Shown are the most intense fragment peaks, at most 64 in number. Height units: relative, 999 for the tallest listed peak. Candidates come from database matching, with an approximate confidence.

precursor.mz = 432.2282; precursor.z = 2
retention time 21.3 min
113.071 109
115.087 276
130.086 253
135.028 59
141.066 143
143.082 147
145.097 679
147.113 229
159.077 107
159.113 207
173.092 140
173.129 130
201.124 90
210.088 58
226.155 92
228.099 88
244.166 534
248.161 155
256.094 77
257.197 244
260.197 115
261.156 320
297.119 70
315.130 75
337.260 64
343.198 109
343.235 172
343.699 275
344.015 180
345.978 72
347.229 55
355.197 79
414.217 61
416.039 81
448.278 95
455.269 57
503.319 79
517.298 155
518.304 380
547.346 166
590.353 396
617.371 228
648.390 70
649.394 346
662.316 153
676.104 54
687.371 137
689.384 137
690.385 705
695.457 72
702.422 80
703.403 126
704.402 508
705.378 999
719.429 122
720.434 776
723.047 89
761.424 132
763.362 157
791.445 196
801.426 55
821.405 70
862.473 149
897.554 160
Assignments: 147.113 (y1), 260.197 (y2), 503.319 (y5), 590.353 (y6), 705.378 (y7), 159.077 (b2), 130.086 (y1-NH3), 687.371 (y7-H2O), 141.066 (b2-H2O), 256.094 (b3-H2O)
Proposed sequence: GTDSGSVLK (99%)
Modified residues: none; Calculated mass: 862.4396 Da; Matched intensity: 20%; Cleavages seen: 5 of 8; Source protein: Semaphorin-3G (SEMA3G, Q9NS98); Residues: 457-465; Protein's organism: Homo sapiens; Stretches of unproven order: G1-T2, G5-V7

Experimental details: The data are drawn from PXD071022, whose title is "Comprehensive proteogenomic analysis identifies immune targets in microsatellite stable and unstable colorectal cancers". The sample material stems from Homo sapiens. Recorded for this sample: material: primary tumor tissue (colon); clinical group: gastrointestinal stromal tumor; extract: HLA class I peptides (W6/32 immunoprecipitation). Digestion: none; peptides measured without protease treatment. The experiment used Orbitrap Ascend as its mass spectrometer.